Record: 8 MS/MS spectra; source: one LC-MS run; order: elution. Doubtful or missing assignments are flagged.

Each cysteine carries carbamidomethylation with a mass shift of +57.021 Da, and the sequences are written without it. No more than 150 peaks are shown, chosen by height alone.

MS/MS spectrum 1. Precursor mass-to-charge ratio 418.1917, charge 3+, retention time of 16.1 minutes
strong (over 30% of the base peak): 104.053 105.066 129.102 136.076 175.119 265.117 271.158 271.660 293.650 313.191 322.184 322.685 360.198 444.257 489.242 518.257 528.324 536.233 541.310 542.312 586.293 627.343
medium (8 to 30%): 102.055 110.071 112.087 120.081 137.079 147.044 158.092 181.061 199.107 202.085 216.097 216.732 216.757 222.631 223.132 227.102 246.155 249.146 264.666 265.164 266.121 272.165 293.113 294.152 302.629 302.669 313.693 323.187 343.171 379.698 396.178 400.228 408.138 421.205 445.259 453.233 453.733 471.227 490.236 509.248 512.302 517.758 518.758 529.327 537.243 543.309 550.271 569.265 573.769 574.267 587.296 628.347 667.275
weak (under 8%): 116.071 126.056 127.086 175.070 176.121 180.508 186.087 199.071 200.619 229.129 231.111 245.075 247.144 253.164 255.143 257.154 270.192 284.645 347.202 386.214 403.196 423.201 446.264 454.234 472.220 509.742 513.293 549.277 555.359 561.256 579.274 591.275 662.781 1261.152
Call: KYEDMPENAR
P(correct): 0.99
Ions assigned: 102.055 immonium E, 104.053 immonium M, 112.087 immonium R-17, 136.076 immonium Y, 137.079 immonium Y M+1, 158.092 y1-17, 175.119 y1, 176.121 y1 M+1, 229.129 y2-17, 246.155 y2, 284.645 y5-18^2, 293.650 y5^2, 294.152 y5^2 M+1, 343.171 y3-17, 360.198 y3, 403.196 b3-18, 408.138 internal-YED, 421.205 b3, 471.227 y4-18, 489.242 y4, 536.233 b4, 569.265 y5-17, 586.293 y5, 587.296 y5 M+1, 667.275 b5

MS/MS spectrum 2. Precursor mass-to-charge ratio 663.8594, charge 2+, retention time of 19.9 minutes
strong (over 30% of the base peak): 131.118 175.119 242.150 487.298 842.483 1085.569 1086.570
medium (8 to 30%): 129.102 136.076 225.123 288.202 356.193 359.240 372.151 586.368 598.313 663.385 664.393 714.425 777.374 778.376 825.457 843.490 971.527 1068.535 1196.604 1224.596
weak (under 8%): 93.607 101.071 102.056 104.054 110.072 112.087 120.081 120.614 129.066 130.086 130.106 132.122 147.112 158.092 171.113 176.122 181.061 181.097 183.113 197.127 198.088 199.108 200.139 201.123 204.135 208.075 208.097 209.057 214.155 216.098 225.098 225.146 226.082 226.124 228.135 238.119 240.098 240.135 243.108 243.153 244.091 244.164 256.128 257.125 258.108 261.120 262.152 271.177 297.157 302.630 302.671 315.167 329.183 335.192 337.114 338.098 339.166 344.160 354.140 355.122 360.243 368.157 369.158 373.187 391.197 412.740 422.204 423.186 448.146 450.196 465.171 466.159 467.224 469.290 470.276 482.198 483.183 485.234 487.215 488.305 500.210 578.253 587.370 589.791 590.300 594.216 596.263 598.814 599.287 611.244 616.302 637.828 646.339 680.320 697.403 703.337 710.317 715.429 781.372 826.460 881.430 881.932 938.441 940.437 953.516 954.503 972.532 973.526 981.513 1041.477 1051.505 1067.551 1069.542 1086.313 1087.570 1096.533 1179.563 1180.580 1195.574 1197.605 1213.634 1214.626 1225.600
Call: IQNEQQVQALR
P(correct): 0.99
Ions assigned: 101.071 immonium Q, 102.056 immonium E, 112.087 immonium R-17, 158.092 y1-17, 175.119 y1, 176.122 y1 M+1, 200.139 internal-QV-28, 214.155 a2, 216.098 internal-NE-28, 225.123 b2-17, 226.082 internal-NE-18, 226.124 b2-17 M+1, 228.135 internal-QV, 240.098 internal-EQ-18, 242.150 b2, 243.108 internal-QN, 243.153 b2 M+1, 244.091 internal-NE, 257.125 internal-QQ, 258.108 internal-EQ, 271.177 y2-17, 288.202 y2, 339.166 b3-17, 354.140 internal-QNE-18, 356.193 b3, 359.240 y3, 360.243 y3 M+1, 372.151 internal-QNE, 467.224 b4-18, 469.290 y4-18, 470.276 y4-17, 485.234 b4, 487.298 y4, 488.305 y4 M+1, 500.210 internal-QNEQ, 586.368 y5, 587.370 y5 M+1, 596.263 b5-17, 598.313 y10-18^2, 598.814 y10-18^2 M+1, 697.403 y6-17, 714.425 y6, 715.429 y6 M+1, 825.457 y7-17, 826.460 y7-17 M+1, 842.483 y7, 843.490 y7 M+1, 953.516 y8-18, 954.503 y8-17, 971.527 y8, 972.532 y8 M+1, 1067.551 y9-18, 1068.535 y9-17, 1069.542 y9-17 M+1, 1085.569 y9, 1086.570 y9 M+1, 1087.570 y9 M+2, 1196.604 y10-17, 1197.605 y10-17 M+1, 1213.634 y10

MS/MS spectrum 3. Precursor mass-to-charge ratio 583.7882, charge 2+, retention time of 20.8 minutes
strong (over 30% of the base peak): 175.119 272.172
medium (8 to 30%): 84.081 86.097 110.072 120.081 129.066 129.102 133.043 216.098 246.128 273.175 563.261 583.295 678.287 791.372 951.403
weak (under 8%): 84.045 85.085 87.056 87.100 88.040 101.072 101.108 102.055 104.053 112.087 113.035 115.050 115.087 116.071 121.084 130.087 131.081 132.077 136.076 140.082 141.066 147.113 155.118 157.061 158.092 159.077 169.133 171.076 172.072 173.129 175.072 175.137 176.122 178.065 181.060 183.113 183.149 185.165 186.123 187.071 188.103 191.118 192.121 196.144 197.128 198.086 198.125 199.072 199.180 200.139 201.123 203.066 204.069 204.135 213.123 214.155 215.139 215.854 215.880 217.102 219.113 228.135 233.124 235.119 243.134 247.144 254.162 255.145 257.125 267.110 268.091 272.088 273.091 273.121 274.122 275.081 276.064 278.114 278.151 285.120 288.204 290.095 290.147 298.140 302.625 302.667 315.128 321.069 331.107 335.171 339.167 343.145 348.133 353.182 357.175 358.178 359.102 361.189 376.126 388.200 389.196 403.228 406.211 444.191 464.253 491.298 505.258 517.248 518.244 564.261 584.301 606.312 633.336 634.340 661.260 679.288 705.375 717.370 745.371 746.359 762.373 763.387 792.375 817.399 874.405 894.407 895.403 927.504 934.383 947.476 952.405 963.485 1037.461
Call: ADQFVTGSVDK
P(correct): 0.80
Runners-up: KYNIEMDPR picked at isotope +1 (0.05); something unlisted (0.15)
Ions assigned, taking the likeliest candidate: 84.045 immonium Q-17, 84.081 immonium K-17, 85.085 immonium K-17 M+1, 88.040 immonium D, 101.072 immonium Q, 101.108 immonium K, 120.081 immonium F, 121.084 immonium F M+1, 129.102 y1-18, 130.087 y1-17, 147.113 y1, 159.077 a2, 187.071 b2, 315.128 b3, 444.191 b4-18, 505.258 y5, 606.312 y6, 705.375 y7, 963.485 y9-17
Another precursor seems to contribute: TNCIDCLDR [z=2] - 175.119 y1, 216.098 b2, 290.147 y2, 376.126 b3, 403.228 y3, 563.261 y4, 678.287 y5, 791.372 y6, 951.403 y7

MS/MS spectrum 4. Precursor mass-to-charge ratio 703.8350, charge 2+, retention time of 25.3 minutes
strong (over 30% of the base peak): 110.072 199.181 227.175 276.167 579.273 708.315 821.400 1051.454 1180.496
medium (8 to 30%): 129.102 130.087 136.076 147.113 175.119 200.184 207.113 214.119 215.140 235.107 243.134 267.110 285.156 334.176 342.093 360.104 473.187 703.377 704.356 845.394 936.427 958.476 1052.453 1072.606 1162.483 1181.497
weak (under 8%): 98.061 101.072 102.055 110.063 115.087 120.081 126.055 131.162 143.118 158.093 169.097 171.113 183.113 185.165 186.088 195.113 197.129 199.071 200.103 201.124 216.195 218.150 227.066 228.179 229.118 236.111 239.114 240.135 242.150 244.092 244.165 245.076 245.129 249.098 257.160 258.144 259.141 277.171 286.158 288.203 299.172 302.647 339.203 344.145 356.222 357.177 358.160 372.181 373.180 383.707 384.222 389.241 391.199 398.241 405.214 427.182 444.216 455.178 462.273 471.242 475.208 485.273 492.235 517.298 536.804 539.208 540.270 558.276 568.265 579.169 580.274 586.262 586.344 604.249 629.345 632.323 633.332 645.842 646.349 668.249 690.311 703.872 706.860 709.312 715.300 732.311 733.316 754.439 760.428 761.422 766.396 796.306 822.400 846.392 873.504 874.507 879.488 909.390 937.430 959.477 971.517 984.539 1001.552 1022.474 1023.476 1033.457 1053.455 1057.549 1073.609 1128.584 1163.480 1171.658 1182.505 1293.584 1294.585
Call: LLEDDLESTDTR
P(correct): 0.99
Ions assigned: 102.055 immonium E, 158.093 y1-17, 175.119 y1, 199.181 a2, 200.184 a2 M+1, 201.124 internal-DL-28, 215.140 internal-LE-28, 227.066 internal-ED-18, 227.175 b2, 228.179 b2 M+1, 229.118 internal-DL, 243.134 internal-LE, 245.076 internal-ED, 259.141 y2-17, 276.167 y2, 277.171 y2 M+1, 342.093 internal-EDD-18, 344.145 internal-DDL, 356.222 b3, 358.160 internal-LED, 360.104 internal-EDD, 373.180 y3-18, 471.242 b4, 473.187 internal-LEDD, 568.265 b5-18, 579.273 y5, 580.274 y5 M+1, 690.311 y6-18, 708.315 y6, 709.312 y6 M+1, 821.400 y7, 822.400 y7 M+1, 936.427 y8, 937.430 y8 M+1, 1051.454 y9, 1052.453 y9 M+1, 1053.455 y9 M+2, 1162.483 y10-18, 1163.480 y10-18 M+1, 1180.496 y10, 1181.497 y10 M+1, 1182.505 y10 M+2, 1293.584 y11, 1294.585 y11 M+1
Another precursor seems to contribute: AYVAQLKDQLEK [z=2] - 147.113 y1, 235.107 b2, 334.176 b3, 389.241 y3, 405.214 b4, 517.298 y4, 632.323 y5, 873.504 y7, 1072.606 y9

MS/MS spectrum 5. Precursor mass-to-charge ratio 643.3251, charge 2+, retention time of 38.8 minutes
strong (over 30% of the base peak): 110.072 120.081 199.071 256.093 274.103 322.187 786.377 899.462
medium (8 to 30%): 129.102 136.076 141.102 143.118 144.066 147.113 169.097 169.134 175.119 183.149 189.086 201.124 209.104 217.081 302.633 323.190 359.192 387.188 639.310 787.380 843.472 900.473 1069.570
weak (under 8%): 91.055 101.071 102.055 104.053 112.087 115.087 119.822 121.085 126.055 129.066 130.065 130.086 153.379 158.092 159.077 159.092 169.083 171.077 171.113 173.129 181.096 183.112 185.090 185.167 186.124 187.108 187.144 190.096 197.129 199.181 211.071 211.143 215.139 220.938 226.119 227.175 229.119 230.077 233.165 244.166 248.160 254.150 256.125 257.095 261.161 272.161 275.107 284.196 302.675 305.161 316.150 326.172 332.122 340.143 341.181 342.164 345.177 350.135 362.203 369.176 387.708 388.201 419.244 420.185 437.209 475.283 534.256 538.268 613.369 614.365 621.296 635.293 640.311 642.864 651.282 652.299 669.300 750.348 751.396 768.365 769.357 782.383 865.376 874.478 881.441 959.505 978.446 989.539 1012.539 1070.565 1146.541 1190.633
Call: DTGLIFTTDFR
P(correct): 0.99
Ions assigned: 112.087 immonium R-17, 120.081 immonium F, 121.085 immonium F M+1, 143.118 internal-GL-28, 158.092 y1-17, 159.077 internal-TG, 171.113 internal-GL, 175.119 y1, 189.086 a2, 199.071 b2-18, 199.181 internal-LI-28, 217.081 b2, 227.175 internal-LI, 233.165 internal-IF-28, 254.150 internal-TGL-18, 256.093 b3-18, 257.095 b3-18 M+1, 261.161 internal-IF, 272.161 internal-TGL, 274.103 b3, 275.107 b3 M+1, 284.196 internal-GLI, 305.161 y2-17, 322.187 y2, 323.190 y2 M+1, 359.192 a4, 369.176 b4-18, 387.188 b4, 420.185 y3-17, 437.209 y3, 621.296 y5-18, 639.310 y5, 640.311 y5 M+1, 768.365 y6-18, 769.357 y6-17, 786.377 y6, 787.380 y6 M+1, 899.462 y7, 900.473 y7 M+1, 1012.539 y8, 1069.570 y9, 1070.565 y9 M+1

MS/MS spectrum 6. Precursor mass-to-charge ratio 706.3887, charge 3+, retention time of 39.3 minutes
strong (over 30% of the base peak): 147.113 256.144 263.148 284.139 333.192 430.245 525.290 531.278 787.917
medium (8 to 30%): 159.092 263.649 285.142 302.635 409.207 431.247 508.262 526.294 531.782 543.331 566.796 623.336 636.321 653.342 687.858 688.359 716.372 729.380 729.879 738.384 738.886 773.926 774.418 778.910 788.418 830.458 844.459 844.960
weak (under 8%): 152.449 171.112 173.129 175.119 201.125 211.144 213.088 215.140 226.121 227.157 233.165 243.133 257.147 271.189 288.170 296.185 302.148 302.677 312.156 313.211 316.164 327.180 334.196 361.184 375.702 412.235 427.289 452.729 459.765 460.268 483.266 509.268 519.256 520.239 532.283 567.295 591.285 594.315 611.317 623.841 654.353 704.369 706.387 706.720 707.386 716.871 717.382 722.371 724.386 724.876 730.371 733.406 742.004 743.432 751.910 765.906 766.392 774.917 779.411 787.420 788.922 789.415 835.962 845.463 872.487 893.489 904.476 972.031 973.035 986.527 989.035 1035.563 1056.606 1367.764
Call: RRPDQPPVDALETVLPWK
P(correct): 0.99
Ions assigned: 147.113 y1, 159.092 immonium W, 173.129 internal-TV-28, 201.125 internal-TV, 211.144 internal-LP, 213.088 internal-PD, 215.140 internal-LE-28, 226.121 internal-QP, 243.133 internal-LE, 256.144 internal-PW-28, 257.147 internal-PW-28 M+1, 263.148 b4^2, 263.649 b4^2 M+1, 284.139 internal-PW, 285.142 internal-PW M+1, 296.185 b2-17, 312.156 internal-PVD, 313.211 b2, 316.164 y2-17, 327.180 b5^2, 333.192 y2, 334.196 y2 M+1, 375.702 b6^2, 409.207 internal-PPVD, 412.235 y3-18, 430.245 y3, 431.247 y3 M+1, 508.262 b4-17, 509.268 b4-17 M+1, 525.290 b4, 526.294 b4 M+1, 531.278 b9^2, 531.782 b9^2 M+1, 532.283 b9^2 M+2, 543.331 y4, 566.796 b10^2, 567.295 b10^2 M+1, 623.336 b11^2, 623.841 b11^2 M+1, 636.321 b5-17, 653.342 b5, 654.353 y17^3, 687.858 b12^2, 688.359 b12^2 M+1, 706.387 precursor^3, 706.720 precursor^3 M+1, 724.386 y13-17^2, 729.380 b13-18^2, 729.879 b13-18^2 M+1, 738.384 b13^2, 738.886 b13^2 M+1, 778.910 b14-18^2, 779.411 b14-18^2 M+1, 787.917 b14^2, 788.418 b14^2 M+1, 788.922 b14^2 M+2, 844.459 b15^2, 844.960 b15^2 M+1, 845.463 b15^2 M+2, 872.487 y7, 972.031 y17-18^2, 1056.606 y9, 1367.764 y12

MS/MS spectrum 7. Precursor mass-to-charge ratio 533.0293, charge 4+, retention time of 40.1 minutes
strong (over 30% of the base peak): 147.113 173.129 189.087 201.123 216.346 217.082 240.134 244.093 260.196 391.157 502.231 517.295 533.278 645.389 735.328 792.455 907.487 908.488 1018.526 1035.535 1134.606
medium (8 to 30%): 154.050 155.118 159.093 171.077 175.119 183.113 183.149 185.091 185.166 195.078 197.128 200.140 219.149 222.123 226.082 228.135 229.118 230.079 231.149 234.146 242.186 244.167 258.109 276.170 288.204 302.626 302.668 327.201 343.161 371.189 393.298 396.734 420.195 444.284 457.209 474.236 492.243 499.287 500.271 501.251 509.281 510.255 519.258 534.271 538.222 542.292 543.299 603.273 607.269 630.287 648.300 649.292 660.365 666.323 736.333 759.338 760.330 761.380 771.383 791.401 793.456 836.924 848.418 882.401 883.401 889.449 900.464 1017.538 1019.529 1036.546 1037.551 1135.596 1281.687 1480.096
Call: LSEKFDQFVQDFKQELK
P(correct): 0.99
Ions assigned: 147.113 y1, 173.129 a2, 183.113 b2-18, 201.123 b2, 242.186 y2-18, 260.196 y2, 343.161 internal-VQD, 371.189 internal-QEL, 391.157 internal-FDQ, 396.734 y6^2, 492.243 internal-SEKF, 499.287 y4-18, 500.271 y4-17, 509.281 y8-18^2, 517.295 y4, 519.258 internal-KFDQ, 645.389 y5, 792.455 y6, 793.456 y6 M+1, 848.418 b7, 900.464 y14^2, 907.487 y7, 908.488 y7 M+1, 1017.538 y8-18, 1018.526 y8-17, 1019.529 y8-17 M+1, 1035.535 y8, 1036.546 y8 M+1, 1037.551 y8 M+2, 1134.606 y9, 1281.687 y10

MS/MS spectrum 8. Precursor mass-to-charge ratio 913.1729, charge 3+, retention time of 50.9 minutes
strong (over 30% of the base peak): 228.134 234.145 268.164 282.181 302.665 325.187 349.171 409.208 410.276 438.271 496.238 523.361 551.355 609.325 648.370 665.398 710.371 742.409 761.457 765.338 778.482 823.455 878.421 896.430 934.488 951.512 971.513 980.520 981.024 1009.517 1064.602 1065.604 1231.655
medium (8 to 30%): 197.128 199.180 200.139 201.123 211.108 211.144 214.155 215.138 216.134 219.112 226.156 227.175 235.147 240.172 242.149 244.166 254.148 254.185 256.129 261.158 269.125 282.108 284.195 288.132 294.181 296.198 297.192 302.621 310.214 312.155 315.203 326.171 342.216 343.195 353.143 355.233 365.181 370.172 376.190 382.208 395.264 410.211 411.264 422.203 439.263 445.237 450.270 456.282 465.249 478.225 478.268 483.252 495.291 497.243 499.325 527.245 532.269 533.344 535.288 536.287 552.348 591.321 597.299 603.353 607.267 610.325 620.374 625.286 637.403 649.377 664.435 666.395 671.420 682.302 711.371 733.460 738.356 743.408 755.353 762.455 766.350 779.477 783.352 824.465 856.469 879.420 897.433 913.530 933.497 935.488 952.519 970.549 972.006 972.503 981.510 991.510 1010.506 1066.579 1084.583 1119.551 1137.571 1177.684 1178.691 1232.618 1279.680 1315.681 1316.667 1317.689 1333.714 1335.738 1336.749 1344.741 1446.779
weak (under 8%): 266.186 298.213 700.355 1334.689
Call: LNPGLGILPPVDSEGTLIQLTLFDSK
P(correct): 0.99
Ions assigned: 197.128 internal-PV, 199.180 internal-IL-28, 200.139 a2, 211.108 b2-17, 211.144 internal-LP, 214.155 internal-IQ-28, 215.138 internal-TL, 216.134 y2-18, 227.175 internal-IL, 228.134 b2, 234.145 y2, 235.147 y2 M+1, 242.149 internal-IQ, 261.158 internal-LF, 268.164 internal-PGL, 269.125 internal-NPG, 284.195 internal-LGI, 294.181 internal-PPV, 297.192 a3, 312.155 internal-PVD, 325.187 b3, 343.195 internal-QLT, 349.171 y3, 355.233 internal-LIQ, 365.181 b4-17, 382.208 b4, 409.208 internal-PPVD, 410.211 internal-PPVD M+1, 438.271 internal-PGLGI, 456.282 internal-TLIQ, 478.225 y4-18, 478.268 b5-17, 495.291 b5, 496.238 y4, 497.243 y4 M+1, 535.288 b6-17, 536.287 b6-17 M+1, 551.355 internal-PGLGIL, 609.325 y5, 610.325 y5 M+1, 625.286 internal-PPVDSE, 637.403 a7, 648.370 b7-17, 649.377 b7-17 M+1, 665.398 b7, 666.395 b7 M+1, 710.371 y6, 711.371 y6 M+1, 761.457 b8-17, 762.455 b8-17 M+1, 778.482 b8, 823.455 y7, 824.465 y7 M+1, 933.497 y8-18, 934.488 y8-17, 935.488 y8-17 M+1, 951.512 y8, 952.519 y8 M+1, 971.513 y18-18^2, 980.520 y18^2, 981.024 y18^2 M+1, 1064.602 y9, 1065.604 y9 M+1, 1177.684 y10, 1178.691 y10 M+1, 1446.779 y13-18
Another precursor seems to contribute: NSPAIIFIDELDAIAPK [z=2] - 244.166 y2, 315.203 y3, 370.172 b4, 483.252 b5, 499.325 y5, 743.408 b7, 1084.583 y10, 1231.655 y11, 1344.741 y12

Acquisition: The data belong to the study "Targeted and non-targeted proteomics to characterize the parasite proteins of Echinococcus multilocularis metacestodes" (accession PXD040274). In terms of species, the sample is from Echinococcus multilocularis. Vesicle tissue lysed in 8 M urea, reduced, alkylated, short SDS-PAGE, lane cut into five slices, in-gel trypsin digestion; nanoLC C18 40-min gradient on Q Exactive, data-dependent top-10 label-free acquisition. The sample: material: metacestode vesicle tissue; method: nanoLC C18, Q Exactive, data-dependent label-free. Proteolytic enzyme: trypsin. Fragmentation type: HCD.